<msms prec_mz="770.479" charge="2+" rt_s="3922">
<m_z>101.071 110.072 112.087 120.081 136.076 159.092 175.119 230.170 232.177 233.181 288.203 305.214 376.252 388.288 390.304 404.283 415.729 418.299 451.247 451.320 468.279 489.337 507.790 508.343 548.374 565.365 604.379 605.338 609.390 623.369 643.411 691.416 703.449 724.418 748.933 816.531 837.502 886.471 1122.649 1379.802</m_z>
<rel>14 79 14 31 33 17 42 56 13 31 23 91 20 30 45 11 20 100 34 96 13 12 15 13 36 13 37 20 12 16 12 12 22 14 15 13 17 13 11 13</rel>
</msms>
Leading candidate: (tmtpro)-IWVLTGDK(tmtpro)
Match confidence: tentative
Not ruled out: (tmtpro)-LWVLTGDK(tmtpro) (tentative)
These differ only by I and L, which have the same mass.
Peak identities (top candidate): 159.092: imm. W | 305.214: whole tag | 390.304: a1+ | 418.299: b1+ | 451.320: y1+ | 604.379: b2+ | 623.369: y3+ | 703.449: b3+ | 724.418: y4+ | 816.531: b4+ | 837.502: y5+ | 1122.649: y7+

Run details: Sample organism: Mus musculus. The study examines how protein solubility changes in mouse liver with age, profiling soluble and insoluble (insolubilome) protein fractions. Liver tissue fractions from mice of different ages were TMT 18-plex labelled, pooled and fractionated, so each run holds all conditions. Sample conditions: run type: fraction series; material: liver; fraction: 15. Peptides were produced with trypsin as the protease. The instrument was Orbitrap Exploris 480, and the fragmentation method was HCD.